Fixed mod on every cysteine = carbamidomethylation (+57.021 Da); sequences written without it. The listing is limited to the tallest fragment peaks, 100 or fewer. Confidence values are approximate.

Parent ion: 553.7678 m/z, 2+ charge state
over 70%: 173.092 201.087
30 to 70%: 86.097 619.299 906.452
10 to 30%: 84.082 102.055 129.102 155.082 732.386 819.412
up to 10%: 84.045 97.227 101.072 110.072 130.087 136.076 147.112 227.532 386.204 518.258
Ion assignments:
147.112: y(1)
518.258: y(4)
619.299: y(5)
732.386: y(6)
819.412: y(7)
906.452: y(8)
201.087: b(2)
129.102: y(1)-18
130.087: y(1)-17
386.204: y(3)-17
173.092: a(2)
84.045: immonium E-18
84.082: immonium K-17
86.097: immonium L/I
101.072: immonium Q
102.055: immonium E
Assignment: AESSLTDQQK (99%)
Theoretical neutral mass: 1105.5251 Da
Error: -3.7 ppm
Intensity explained: 89%
Bond coverage: 6 of 9
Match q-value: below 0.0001
Protein: Cytochrome c7-like domain-containing protein (MXAN_3023, Q1D7Z1)
Neutral mass: 1105.521 Da
Order not shown by the fragments: A1-E2, D7-Q9

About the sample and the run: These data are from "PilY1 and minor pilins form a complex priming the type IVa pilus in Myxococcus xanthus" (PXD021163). Source species: Myxococcus xanthus DK 1622. The study asks how PilY1 and four minor pilins contribute to type IVa pilus extension in Myxococcus xanthus. Label-free proteomics was used on whole-cell extracts of cells grown on CTT agar and on pull-downs of tagged PilY1.3 or PilW3 against tagged GFP controls, to find interaction partners within the pilus machine. Experimental condition: strain: DK1622 derivative. Digestion of the proteins employed trypsin. Acquired on Q Exactive.